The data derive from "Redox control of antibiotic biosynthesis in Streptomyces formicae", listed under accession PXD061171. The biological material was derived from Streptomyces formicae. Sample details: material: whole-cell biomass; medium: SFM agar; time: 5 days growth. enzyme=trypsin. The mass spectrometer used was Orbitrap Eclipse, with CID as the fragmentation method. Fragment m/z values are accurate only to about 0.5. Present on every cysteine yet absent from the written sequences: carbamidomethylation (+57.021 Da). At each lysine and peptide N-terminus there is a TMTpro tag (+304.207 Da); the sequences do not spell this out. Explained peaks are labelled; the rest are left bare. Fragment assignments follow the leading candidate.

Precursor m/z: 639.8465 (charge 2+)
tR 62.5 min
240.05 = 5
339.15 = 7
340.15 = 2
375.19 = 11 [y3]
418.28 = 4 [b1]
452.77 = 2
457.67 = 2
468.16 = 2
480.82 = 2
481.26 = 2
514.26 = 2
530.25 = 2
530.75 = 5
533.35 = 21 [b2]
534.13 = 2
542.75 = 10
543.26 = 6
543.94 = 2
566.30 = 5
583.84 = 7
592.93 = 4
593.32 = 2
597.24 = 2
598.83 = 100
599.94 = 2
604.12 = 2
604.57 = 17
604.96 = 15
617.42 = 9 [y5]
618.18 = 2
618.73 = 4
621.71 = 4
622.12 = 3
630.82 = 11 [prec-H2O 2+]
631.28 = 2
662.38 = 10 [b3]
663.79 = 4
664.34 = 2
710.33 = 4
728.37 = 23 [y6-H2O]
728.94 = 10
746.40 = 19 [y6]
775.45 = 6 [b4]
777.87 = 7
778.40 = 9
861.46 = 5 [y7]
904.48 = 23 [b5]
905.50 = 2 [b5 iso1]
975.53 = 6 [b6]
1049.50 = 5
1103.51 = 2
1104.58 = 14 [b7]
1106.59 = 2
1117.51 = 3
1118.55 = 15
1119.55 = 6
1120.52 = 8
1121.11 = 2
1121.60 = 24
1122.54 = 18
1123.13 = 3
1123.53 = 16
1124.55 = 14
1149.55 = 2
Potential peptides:
- LDELEAER (secure)
Chemical formula: C48[13C]7H92N12[15N]2O20 | Calculated monoisotopic mass: 1277.6788 Da | Bond coverage: 7 of 7 | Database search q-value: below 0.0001 | Precursor neutral mass: 1277.678 Da | Order not fixed by the main ion series: none